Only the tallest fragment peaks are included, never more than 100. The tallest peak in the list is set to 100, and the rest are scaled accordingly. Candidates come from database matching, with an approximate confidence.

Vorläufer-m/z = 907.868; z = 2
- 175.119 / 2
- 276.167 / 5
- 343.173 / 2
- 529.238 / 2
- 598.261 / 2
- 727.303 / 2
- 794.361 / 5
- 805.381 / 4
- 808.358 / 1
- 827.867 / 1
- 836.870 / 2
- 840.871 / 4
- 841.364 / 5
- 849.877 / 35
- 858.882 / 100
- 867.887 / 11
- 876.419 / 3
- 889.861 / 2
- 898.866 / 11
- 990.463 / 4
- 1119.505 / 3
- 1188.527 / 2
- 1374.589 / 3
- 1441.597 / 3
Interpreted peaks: 175.119 y1 | 276.167 y2 | 805.381 y7 | 876.419 y8 | 990.463 y9 | 1119.505 y10 | 343.173 b3 | 529.238 b5 | 1188.527 y11-H3PO4 | 1374.589 y13-H3PO4 | 794.361 y15-H3PO4++ | 598.261 b6-H3PO4 | 727.303 b7-H3PO4 | 1441.597 b14-H3PO4 | 858.882 p-H3PO4++ | 898.866 p-H2O++
ID: EGRGES(ph)ENAGTNQETR
Assignment confidence: 0.99
PTMs: phosphorylation on S6 | Share of listed intensity explained: 72% | Observed mass: 1813.721 Da | Residues whose order the peaks leave open: E1-R3, G4-E5, G10-E14

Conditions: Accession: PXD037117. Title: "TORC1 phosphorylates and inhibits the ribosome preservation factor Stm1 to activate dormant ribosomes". The study covers Saccharomyces cerevisiae and Homo sapiens. Instrument for these spectra: Orbitrap Fusion Lumos.